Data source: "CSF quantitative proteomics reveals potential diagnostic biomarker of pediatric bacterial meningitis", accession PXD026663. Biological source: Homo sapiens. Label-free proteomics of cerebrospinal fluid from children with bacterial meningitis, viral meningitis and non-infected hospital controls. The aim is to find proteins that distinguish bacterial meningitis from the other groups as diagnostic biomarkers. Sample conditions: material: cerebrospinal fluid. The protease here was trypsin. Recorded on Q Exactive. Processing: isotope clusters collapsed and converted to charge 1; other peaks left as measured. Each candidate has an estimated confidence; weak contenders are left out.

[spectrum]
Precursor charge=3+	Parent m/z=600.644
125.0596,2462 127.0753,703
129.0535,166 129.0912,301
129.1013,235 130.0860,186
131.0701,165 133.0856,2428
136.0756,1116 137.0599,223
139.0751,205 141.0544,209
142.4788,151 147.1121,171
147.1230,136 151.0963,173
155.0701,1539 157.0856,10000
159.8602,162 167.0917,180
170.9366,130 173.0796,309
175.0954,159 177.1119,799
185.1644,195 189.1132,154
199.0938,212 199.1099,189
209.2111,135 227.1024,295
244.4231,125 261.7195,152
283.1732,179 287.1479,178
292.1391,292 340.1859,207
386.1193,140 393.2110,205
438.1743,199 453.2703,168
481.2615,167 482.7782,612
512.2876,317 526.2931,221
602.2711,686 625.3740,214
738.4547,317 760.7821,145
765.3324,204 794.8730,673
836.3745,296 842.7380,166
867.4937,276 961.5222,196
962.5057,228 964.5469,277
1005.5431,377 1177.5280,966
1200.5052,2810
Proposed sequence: [Carbamidomethyl]-HPYFYAPELLFFAK
Certainty: 30%
Other candidates: H[Carbamidomethyl]PYFYAPELLFFAK [10%]; anything else [60%]
Precursor neutral mass: 1798.910 Da
Fragment matches for the first candidate: y1 at 147.1121, y4 at 512.2876, y5 at 625.3740, y6 at 738.4547, y7 at 867.4937, y8 at 964.5469, y8²⁺ at 482.7782, b2 at 292.1391, b4 at 602.2711, b5 at 765.3324, b6 at 836.3745, y1-H2O at 129.1013, y1-NH3 at 130.0860, a1 at 167.0917, imm(Y) at 136.0756